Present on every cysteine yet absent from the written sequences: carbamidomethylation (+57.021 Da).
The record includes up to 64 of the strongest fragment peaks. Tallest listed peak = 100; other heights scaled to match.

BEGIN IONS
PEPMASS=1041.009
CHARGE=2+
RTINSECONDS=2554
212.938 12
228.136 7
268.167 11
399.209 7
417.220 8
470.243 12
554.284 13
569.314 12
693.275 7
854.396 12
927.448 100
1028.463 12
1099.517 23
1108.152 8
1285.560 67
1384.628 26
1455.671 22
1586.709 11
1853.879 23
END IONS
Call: VQPGLMAVGEAGCASVHGANR [0.90]
Modified residues: only the fixed ones; Elemental formula: C85H141N29O28S2; Monoisotopic mass: 2079.9942 Da; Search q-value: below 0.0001; Protein match: Succinate dehydrogenase flavoprotein subunit (sdhA, Q57AZ4); Taxon: Brucella abortus; Neutral mass: 2080.003 Da; Residues the ladder does not order: V1-Q2, P3-L5, G9-E10, G12-V16, G18-R21
Interpreted peaks:
228.136: b2
268.167: int. PGL
399.209: y4-18
417.220: y4
470.243: int. PGLMA
554.284: y5
569.314: int. PGLMAV
927.448: y19^2
1028.463: y10
1099.517: y11
1285.560: y13
1384.628: y14
1455.671: y15
1586.709: y16
1853.879: y19

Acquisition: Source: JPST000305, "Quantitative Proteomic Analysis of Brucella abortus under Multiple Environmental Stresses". Species: Brucella abortus. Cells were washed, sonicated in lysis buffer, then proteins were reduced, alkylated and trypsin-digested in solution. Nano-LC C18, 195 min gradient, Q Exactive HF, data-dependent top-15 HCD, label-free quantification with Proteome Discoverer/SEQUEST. Protease: trypsin.